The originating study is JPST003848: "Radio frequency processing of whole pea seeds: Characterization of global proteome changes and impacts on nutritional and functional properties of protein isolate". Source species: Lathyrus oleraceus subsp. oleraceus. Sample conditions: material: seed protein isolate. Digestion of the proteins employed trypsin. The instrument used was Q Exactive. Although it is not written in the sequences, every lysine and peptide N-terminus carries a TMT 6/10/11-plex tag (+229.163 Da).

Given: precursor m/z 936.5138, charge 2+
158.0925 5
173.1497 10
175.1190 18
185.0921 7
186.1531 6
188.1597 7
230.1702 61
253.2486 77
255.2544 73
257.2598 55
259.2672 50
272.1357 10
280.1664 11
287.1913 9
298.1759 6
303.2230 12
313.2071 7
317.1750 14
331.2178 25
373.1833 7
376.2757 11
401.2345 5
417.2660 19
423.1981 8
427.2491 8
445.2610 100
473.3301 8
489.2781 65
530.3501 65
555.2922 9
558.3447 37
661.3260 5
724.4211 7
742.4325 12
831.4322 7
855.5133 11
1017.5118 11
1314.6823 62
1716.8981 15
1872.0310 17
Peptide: TNIPSIWAVGDVTNR
Match probability: 99%
Mods: only the fixed ones
Error: +1.4 ppm
Matched intensity: 61%
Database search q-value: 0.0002
From protein: Glutathione reductase, cytosolic (Q43621)
Position in protein: 327-341
Protein's organism: Pisum sativum
Measured neutral mass: 1871.013 Da
Fragment matches: 445.2610 b2, 489.2781 y4, 530.3501 a3, 1314.6823 y12, 230.1702 tag ion, 558.3447 b3, 331.2178 b1, 417.2660 a2, 175.1190 y1, 742.4325 b5, 303.2230 a1, 1017.5118 y9, 855.5133 b6, 280.1664 int IPS-H2O, 272.1357 y2-NH3, 555.2922 int PSIWA, 427.2491 b2-H2O, 185.0921 int PS, 831.4322 y8, 373.1833 y3-NH3, 724.4211 b5-H2O, 298.1759 int IPS, 661.3260 y6, 158.0925 y1-NH3